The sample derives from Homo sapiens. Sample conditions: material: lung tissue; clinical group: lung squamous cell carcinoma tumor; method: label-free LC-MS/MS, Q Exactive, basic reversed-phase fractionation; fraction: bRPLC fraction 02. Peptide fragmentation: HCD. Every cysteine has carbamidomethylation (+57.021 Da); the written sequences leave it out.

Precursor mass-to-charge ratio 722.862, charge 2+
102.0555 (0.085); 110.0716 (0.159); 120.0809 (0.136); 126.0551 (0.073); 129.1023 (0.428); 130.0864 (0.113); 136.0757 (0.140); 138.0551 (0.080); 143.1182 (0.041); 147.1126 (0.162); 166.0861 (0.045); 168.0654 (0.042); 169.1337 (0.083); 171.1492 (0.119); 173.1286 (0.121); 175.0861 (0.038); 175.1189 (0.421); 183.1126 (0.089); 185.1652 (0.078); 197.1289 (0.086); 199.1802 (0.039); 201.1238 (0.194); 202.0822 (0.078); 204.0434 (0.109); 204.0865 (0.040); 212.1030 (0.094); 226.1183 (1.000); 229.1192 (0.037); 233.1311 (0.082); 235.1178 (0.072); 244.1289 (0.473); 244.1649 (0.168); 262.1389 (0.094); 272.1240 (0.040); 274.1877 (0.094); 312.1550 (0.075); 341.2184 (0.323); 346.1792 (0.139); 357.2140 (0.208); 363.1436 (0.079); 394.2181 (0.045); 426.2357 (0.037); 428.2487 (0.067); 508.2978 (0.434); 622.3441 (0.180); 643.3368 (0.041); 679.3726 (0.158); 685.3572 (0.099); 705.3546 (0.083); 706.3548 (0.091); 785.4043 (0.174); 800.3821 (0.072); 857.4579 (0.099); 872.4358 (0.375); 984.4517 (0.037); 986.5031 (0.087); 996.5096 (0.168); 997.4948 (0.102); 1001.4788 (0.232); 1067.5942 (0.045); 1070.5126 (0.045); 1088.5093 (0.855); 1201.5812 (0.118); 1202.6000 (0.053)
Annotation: y1 +R at 175.1189, y2 +V at 274.1877, y4 +PH at 508.2978, y5 +N at 622.3441, y6 +Y at 785.4043, y7 +S at 872.4358, y8 +E at 1001.4788, y9 +S at 1088.5093, b2 +[Carbamyl]-SL at 244.1289, b3 +L at 357.2140, y3-NH3 at 394.2181, y8-NH3 at 984.4517, b2-H2O at 226.1183, b4-H2O at 426.2357, int LS-CO at 173.1286, int LS-H2O at 183.1126, int LS at 201.1238, int NP at 212.1030, int PH at 235.1178, imm E at 102.0555, imm H at 110.0716, imm Y at 136.0757
Ranked matches:
1. [Carbamyl]-SLLSESYNPHVR, 0.99
Modified residues: carbamylation on the N-terminus; Theoretical neutral mass: 1443.7106 Da; Matched intensity: 57%; Protein's organism: Homo sapiens; Observed mass: 1443.709 Da; Order not fixed by the main ion series: S1-L2, P9-H10